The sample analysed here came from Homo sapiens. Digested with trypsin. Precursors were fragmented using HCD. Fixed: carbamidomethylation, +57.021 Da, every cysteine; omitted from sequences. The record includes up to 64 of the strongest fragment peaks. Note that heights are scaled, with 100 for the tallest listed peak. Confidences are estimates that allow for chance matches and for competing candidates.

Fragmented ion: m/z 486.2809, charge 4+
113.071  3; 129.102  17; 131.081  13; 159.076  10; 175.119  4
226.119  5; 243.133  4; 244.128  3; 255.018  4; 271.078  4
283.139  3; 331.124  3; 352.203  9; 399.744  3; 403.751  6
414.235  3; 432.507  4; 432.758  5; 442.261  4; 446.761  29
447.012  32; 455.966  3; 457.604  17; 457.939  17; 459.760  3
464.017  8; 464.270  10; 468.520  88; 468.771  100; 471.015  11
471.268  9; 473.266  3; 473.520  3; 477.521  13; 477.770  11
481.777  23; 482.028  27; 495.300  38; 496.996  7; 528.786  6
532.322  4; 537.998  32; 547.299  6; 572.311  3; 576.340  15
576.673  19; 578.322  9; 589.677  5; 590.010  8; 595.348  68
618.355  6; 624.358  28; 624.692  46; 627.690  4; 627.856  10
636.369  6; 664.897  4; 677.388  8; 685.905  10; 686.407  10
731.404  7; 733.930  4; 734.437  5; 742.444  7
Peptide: ASGDKIVVVVRDRPFQR
Chance of being right: 99%
Chemical formula: C85H144N28O24
Error: +1.9 ppm
Intensity explained: 81%
Bonds covered: 10 of 16
Marked peaks:
113.071  3 ?; 129.102  17 ?; 131.081  13 a2; 159.076  10 b2; 175.119  4 y1
226.119  5 ?; 243.133  4 ?; 244.128  3 internal DK; 255.018  4 ?; 271.078  4 ?
283.139  3 ?; 331.124  3 b4; 352.203  9 y5²⁺; 399.744  3 ?; 403.751  6 ?
414.235  3 internal GDKI; 432.507  4 y14⁴⁺; 432.758  5 y14⁴⁺ 13C; 442.261  4 ?; 446.761  29 y15⁴⁺
447.012  32 y15⁴⁺ 13C; 455.966  3 ?; 457.604  17 y11³⁺; 457.939  17 y11³⁺ 13C; 459.760  3 ?
464.017  8 ?; 464.270  10 ?; 468.520  88 y16⁴⁺; 468.771  100 y16⁴⁺ 13C; 471.015  11 ?
471.268  9 ?; 473.266  3 ?; 473.520  3 ?; 477.521  13 ?; 477.770  11 ?
481.777  23 precursor-H2O⁴⁺; 482.028  27 precursor-NH3⁴⁺; 495.300  38 y12³⁺; 496.996  7 ?; 528.786  6 y8-NH3²⁺
532.322  4 ?; 537.998  32 y13³⁺; 547.299  6 y4; 572.311  3 ?; 576.340  15 y14³⁺
576.673  19 y14³⁺ 13C; 578.322  9 y9-NH3²⁺; 589.677  5 ?; 590.010  8 ?; 595.348  68 y15³⁺
618.355  6 ?; 624.358  28 y16³⁺; 624.692  46 y16³⁺ 13C; 627.690  4 ?; 627.856  10 y10-NH3²⁺
636.369  6 y10²⁺; 664.897  4 ?; 677.388  8 y11-NH3²⁺; 685.905  10 y11²⁺; 686.407  10 y11²⁺ 13C
731.404  7 ?; 733.930  4 y12-NH3²⁺; 734.437  5 y12-NH3²⁺ 13C; 742.444  7 y12²⁺